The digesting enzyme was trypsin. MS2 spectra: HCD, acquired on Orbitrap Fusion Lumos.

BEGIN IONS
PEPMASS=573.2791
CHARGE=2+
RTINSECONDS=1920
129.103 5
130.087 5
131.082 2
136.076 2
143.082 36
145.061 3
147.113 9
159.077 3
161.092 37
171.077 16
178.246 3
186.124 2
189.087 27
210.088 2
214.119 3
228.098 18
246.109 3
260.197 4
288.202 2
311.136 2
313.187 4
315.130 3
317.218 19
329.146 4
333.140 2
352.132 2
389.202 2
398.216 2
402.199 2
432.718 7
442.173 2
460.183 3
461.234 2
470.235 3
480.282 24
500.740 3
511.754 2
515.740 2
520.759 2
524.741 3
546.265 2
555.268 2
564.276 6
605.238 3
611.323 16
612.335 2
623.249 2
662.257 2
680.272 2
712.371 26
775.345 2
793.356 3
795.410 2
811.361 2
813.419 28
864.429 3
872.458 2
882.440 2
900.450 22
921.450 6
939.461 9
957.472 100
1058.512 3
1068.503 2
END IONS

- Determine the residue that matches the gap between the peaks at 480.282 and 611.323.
  The separation is 131.041, consistent with methionine (M) at residue mass 131.040.

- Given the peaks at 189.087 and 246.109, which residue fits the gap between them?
  With a residue mass of 57.021, glycine (G) matches the gap of 57.022.

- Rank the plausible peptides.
    STGSTTMYGLK | 99%

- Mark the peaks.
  {"y1 +K": 147.11, "y2 +L": 260.20, "y3 +G": 317.22, "y4 +Y": 480.28, "y5 +M": 611.32, "y6 +T": 712.37, "y7 +T": 813.42, "y8 +S": 900.45, "y9 +G": 957.47, "y10 +T": 1058.51, "b2 +ST": 189.09, "b3 +G": 246.11, "b4 +S": 333.14, "y1-H2O": 129.10, "y1-NH3": 130.09, "y7-H2O": 795.41, "y8-H2O": 882.44, "y9-H2O": 939.46, "y9-H2O^2": 470.24, "y10-H2O^2": 520.76, "b2-H2O": 171.08, "b3-H2O": 228.10, "b4-H2O": 315.13, "a2": 161.09, "parent-H2O^2": 564.28, "internal TG-CO": 131.08, "internal GS": 145.06, "internal TG": 159.08, "internal MYG": 352.13, "immonium Y": 136.08}

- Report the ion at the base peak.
  The signal at m/z 957.472 corresponds to y9, namely the last 9 residues (GSTTMYGLK), charge 1+.

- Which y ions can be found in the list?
  y1, y2, y3, y4, y5, y6, y7, y8, y9 and y10.

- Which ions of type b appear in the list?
  b2, b3 and b4.

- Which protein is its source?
  Dissimilatory sulfite reductase B (Moth_1599, Q2RI34), residues 59 to 69.